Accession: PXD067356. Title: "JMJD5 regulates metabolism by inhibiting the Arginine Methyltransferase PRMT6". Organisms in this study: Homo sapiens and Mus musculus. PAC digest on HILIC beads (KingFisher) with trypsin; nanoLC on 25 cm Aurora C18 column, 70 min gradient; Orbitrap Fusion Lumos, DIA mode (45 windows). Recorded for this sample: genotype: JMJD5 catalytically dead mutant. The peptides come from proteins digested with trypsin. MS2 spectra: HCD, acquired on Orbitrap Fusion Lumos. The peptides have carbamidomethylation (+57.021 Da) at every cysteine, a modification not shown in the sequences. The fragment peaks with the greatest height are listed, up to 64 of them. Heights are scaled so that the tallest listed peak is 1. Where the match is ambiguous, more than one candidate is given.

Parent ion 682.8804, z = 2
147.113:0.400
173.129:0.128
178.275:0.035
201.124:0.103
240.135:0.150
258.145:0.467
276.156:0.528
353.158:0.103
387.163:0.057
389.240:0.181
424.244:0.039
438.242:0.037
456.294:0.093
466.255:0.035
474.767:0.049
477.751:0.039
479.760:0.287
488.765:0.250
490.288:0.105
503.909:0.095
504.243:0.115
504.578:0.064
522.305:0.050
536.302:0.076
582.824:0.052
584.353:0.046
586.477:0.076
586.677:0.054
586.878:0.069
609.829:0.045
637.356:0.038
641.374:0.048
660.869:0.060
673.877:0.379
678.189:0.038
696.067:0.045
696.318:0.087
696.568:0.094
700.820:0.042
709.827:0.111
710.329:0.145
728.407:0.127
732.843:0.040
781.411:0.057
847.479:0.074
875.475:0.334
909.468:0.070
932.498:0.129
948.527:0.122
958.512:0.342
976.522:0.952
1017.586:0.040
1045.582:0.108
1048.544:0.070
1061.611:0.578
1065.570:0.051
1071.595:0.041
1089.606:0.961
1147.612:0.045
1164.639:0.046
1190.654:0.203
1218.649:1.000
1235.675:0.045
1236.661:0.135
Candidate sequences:
  SLVRQGSFTIEK	confident
Formula: C60H101N17O19 | Calculated mass: 1363.7460 Da | Mass error: +0.2 ppm | Explained intensity: 79% | Bonds covered: 10 of 11 | Protein: Centrosomal protein of 170 kDa (CEP170, Q5SW79) | Position in protein: 832-843 | Protein's organism: Homo sapiens | Measured neutral mass: 1363.746 Da | Stretches of unproven order: S1-L2
Assigned peaks:
1218.65	b11+
1089.61	b10+
976.52	b9+
1061.61	a10+
276.16	y2+
258.15	y2-H2O+
147.11	y1+
673.88	parent-H2O++
958.51	b9-H2O+
875.48	b8+
479.76	b9-H2O++
488.77	b9++
1190.65	a11+
389.24	y3+
173.13	a2+
728.41	b7+
948.53	a9+
490.29	y4+
201.12	b2+
456.29	b4+
536.30	b10-H2O++
847.48	a8+
1048.54	y9-NH3+
909.47	y8+
781.41	y7+
582.82	y10++
1065.57	y9+
641.37	b6+
584.35	b5+
1164.64	y10+
1147.61	y10-NH3+
609.83	b11++
1071.60	b10-H2O+
637.36	y5+
438.24	b8++